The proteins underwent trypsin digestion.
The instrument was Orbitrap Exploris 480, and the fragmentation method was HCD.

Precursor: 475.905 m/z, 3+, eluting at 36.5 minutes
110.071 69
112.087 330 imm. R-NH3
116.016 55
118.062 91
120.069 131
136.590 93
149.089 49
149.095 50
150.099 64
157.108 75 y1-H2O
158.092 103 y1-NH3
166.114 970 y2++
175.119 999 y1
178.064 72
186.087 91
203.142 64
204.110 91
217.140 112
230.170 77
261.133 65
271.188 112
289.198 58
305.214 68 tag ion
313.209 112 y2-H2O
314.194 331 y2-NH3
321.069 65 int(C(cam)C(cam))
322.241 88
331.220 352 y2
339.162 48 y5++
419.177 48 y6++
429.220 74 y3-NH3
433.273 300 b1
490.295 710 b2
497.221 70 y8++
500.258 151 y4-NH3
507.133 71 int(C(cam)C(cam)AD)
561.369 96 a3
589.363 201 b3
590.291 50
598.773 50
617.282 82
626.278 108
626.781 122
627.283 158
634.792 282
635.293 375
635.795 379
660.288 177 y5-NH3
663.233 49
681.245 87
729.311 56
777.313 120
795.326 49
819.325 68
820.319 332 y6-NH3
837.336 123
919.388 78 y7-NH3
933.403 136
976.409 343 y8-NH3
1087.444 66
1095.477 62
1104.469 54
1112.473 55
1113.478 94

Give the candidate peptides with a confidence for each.
(tmtpro)-QGVC(cam)C(cam)ADRR [99%]